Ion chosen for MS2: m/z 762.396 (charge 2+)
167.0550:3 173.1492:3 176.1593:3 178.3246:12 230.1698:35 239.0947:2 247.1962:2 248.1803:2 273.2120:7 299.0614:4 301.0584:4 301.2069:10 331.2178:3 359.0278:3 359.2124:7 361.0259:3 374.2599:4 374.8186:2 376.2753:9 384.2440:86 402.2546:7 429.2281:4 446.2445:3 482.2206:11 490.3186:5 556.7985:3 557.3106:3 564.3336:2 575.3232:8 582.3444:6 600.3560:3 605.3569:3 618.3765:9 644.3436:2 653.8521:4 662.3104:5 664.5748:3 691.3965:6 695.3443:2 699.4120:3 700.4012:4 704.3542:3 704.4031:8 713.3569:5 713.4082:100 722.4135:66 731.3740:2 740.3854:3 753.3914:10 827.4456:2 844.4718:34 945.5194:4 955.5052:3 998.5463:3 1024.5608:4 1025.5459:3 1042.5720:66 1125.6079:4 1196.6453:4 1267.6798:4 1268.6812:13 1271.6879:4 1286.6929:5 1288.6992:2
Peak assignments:
376.28 y1 +K[+229.1629]
490.32 y2 +N
618.38 y3 +Q
844.47 y5 +PE
945.52 y6 +T
1042.57 y7 +P
301.21 b1 +[+229.1629]-A
482.22 b2 +T[+79.9663]
827.45 y5-NH3
1024.56 y7-H2O
1025.55 y7-NH3
1125.61 y8-H3PO4
384.24 b2-H3PO4
582.34 b4-H3PO4
662.31 b4-H2O
273.21 a1
713.41 parent-H3PO4++
753.39 parent-H2O++
230.17 tag ion
Top hit: [+229.1629]-AT[+79.9663]PTPEQNK[+229.1629] - confident, 99%
Modified residues: a TMT 6/10/11-plex tag on the N-terminus, phosphorylation on T2 and a TMT 6/10/11-plex tag on K9
Elemental formula: C57[13C]8H109N14[15N]2O23P
Cleavages seen: 7 of 8
Source protein: Isoform 3 of Titin (Ttn, A2ASS6-3)
Protein positions: 4069-4077

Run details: Organism(s): Mus musculus. Experimental condition: strain: C57BL/6J; material: quadriceps muscle; extract: TiO2 phosphopeptide enrichment (acetyl-lysine flow-through); sex: female; mixed groups: young, aged, aged + Corylin, pooled reference. The digestion used trypsin. Measurements were performed with Orbitrap Fusion Lumos as the instrument.